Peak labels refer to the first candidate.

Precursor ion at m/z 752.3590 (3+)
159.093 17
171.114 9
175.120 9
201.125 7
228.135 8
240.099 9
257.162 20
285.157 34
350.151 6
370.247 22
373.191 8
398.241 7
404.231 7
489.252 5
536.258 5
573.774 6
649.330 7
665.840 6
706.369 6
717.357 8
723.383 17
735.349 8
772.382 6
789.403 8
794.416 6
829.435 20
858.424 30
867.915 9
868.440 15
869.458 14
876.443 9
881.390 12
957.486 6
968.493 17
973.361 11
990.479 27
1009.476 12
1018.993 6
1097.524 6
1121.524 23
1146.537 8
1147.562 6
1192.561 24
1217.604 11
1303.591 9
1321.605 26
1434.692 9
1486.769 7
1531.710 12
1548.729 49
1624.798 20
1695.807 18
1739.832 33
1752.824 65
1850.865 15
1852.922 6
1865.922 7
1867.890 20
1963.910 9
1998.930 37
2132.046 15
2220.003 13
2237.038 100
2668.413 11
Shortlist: unidentified

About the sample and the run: The sample analysed here came from Homo sapiens. The peptides come from proteins digested with trypsin. The data come from Orbitrap Exploris 480. Charge deconvolution was applied to those fragments whose charge was readable.